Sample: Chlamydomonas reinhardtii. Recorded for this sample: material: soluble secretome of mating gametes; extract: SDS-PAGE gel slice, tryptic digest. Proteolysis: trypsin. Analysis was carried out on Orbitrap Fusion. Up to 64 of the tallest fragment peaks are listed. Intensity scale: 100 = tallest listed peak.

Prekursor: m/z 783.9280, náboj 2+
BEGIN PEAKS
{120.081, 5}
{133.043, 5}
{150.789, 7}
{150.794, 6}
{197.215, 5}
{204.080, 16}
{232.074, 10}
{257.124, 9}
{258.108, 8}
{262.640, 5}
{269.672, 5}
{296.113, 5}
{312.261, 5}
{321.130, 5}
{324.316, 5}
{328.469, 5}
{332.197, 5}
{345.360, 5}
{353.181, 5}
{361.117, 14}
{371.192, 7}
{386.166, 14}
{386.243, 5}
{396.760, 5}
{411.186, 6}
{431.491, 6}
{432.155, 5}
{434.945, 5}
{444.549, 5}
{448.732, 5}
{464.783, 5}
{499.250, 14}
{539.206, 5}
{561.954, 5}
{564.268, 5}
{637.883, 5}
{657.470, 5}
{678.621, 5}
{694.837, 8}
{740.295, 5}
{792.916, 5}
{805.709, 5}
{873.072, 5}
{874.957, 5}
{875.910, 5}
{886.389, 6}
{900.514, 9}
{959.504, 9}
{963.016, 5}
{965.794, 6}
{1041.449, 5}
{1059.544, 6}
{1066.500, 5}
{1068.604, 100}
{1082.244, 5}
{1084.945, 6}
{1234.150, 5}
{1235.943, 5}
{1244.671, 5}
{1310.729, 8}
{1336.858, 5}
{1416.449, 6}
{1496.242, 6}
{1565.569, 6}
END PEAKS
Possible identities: {"GAQELPAPEIVISSR": "good, 90%"}
Molecular formula: C68H115N19O23; Precursor error: +0.1 ppm; Intensity explained: 34%; Bond coverage: 4 of 14; Protein match: Paladin (CHLRE_01g054800v5, A0A2K3E8A8); Position in protein: 8-22; Organism: Chlamydomonas reinhardtii; Order not shown by the fragments: G1-Q3, P6-A7, P8-R15
Interpreted peaks: {"257.124": "b3", "353.181": "int. QEL-H2O", "371.192": "int. QEL", "386.166": "b4", "499.250": "b5", "900.514": "y8", "1068.604": "y10", "1310.729": "y12"}